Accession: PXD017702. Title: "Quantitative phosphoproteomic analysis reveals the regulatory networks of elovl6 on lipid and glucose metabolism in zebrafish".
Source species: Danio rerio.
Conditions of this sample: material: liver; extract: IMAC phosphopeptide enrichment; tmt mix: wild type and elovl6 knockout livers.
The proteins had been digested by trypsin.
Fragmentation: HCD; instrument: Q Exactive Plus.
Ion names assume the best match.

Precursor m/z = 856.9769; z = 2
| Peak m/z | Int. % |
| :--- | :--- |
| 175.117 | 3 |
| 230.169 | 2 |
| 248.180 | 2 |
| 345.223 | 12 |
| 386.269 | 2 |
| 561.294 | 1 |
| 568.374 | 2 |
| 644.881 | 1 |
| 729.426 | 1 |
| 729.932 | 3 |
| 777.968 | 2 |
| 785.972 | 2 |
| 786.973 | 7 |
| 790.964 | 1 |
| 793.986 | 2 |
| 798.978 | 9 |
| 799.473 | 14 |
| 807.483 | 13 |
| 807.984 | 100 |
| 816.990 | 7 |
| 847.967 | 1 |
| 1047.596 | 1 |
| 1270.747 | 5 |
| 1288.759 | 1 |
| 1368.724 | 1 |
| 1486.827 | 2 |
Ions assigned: 175.117 -> y1, 345.223 -> y3, 561.294 -> y5, 1047.596 -> y7, 386.269 -> b1, 1368.724 -> b7, 568.374 -> b3-H3PO4, 1270.747 -> b7-H3PO4, 807.984 -> p-H3PO4²⁺, 847.967 -> p-H2O²⁺, 230.169 -> intact tag
Possible peptides:
- [TMT6plex]-RLS[Phospho]K[TMT6plex]ETDGLR: very strong
Modifications: a TMT 6/10/11-plex tag on the N-terminus, phosphorylation on S3 and a TMT 6/10/11-plex tag on K4
Theoretical neutral mass: 1711.9388 Da
Precursor mass error: +0.3 ppm
Cleavages seen: 5 of 9
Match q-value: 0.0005
Protein match: 3-hydroxyanthranilate 3,4-dioxygenase (haao, Q5U3F8)
Measured neutral mass: 1711.939 Da